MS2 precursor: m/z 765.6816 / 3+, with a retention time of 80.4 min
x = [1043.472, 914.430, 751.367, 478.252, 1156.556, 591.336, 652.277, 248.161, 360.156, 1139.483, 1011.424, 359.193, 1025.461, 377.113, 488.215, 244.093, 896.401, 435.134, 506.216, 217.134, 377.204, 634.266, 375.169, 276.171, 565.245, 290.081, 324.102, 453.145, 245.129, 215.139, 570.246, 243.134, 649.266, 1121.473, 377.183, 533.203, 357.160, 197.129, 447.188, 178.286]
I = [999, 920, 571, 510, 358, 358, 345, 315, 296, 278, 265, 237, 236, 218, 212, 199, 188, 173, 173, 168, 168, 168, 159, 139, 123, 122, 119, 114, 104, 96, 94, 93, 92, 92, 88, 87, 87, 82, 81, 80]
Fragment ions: 197.129 [int LT-H2O], 215.139 [int LT], 217.134 [int PF-CO], 243.134 [int LE], 244.093 [int DQ], 245.129 [int PF], 248.161 [y2], 276.171 [b2], 290.081 [int C[Carbamidomethyl]E], 324.102 [int YC[Carbamidomethyl]], 359.193 [y3-H2O], 360.156 [int PFD], 375.169 [b6++], 377.113 [int C[Carbamidomethyl]ES], 377.204 [y3], 435.134 [int EYC[Carbamidomethyl]-H2O], 447.188 [int SPFD], 453.145 [int EYC[Carbamidomethyl]], 478.252 [y4], 488.215 [int PFDQ], 506.216 [b8++], 565.245 [b4], 570.246 [b9++], 591.336 [y5], 634.266 [b5-H2O], 652.277 [b5], 751.367 [y6], 896.401 [b7], 914.430 [y7], 1011.424 [b8], 1025.461 [y8-H2O], 1043.472 [y8], 1121.473 [b9-H2O], 1139.483 [b9], 1156.556 [y9]
Top hit: FKC[Carbamidomethyl]ESPFDQLEYC[Carbamidomethyl]LTETK
Match confidence: secure, 99%
Modifications: carbamidomethylation on C3 and carbamidomethylation on C13
Molecular formula: C101H151N23O34S2
Matched intensity: 95%
Bonds covered: 14 of 17
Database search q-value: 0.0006
Precursor neutral mass: 2294.023 Da
Order taken from the database: F1-K2, C3-E4, T17-K18

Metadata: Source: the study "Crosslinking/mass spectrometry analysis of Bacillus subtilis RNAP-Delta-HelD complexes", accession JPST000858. Recorded for this sample: organism: Bacillus subtilis; material: purified RNA polymerase complex; genotype: RNAP from helD and rpoE (delta) deletion strain; treatment: delta and HelD added; extract: unfractionated digest (10%). The sample was digested using trypsin. Spectra were acquired on Orbitrap Fusion Lumos.